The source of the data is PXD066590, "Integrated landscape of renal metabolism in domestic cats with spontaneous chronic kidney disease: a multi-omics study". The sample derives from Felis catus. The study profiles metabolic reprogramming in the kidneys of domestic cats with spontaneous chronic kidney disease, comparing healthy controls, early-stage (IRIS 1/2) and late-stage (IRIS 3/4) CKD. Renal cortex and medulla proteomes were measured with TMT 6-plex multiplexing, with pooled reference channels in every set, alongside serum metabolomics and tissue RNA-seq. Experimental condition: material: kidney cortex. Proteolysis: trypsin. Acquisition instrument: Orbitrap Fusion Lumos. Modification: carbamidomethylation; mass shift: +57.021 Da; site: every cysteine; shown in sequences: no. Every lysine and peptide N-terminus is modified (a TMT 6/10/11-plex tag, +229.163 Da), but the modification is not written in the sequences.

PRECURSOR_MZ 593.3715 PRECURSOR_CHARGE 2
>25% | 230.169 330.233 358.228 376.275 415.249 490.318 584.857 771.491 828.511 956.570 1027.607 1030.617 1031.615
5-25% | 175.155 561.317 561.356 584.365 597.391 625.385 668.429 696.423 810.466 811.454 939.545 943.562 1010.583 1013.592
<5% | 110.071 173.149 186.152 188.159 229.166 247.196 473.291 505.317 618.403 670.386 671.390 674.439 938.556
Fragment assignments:
230.169	tag ion
330.233	a1
358.228	b1
376.275	y1
415.249	b2
473.291	y2-NH3
490.318	y2
561.356	y3
584.365	p-H2O++
584.857	p-NH3++
597.391	a4
625.385	b4
668.429	a5
674.439	y4
696.423	b5
771.491	y5
810.466	b6
828.511	y6
Sequence: QGPLANK
How sure: 99%
Modifications: only the fixed ones
Precursor mass error: +0.1 ppm
Intensity explained: 62%
Bonds covered: 6 of 6
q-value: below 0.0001
Source protein: Dehydrogenase/reductase SDR family member 4 (LOC101098145, A0ABI7ZW35)
Protein positions: 28-34
Taxon: Felis catus
Observed mass: 1184.728 Da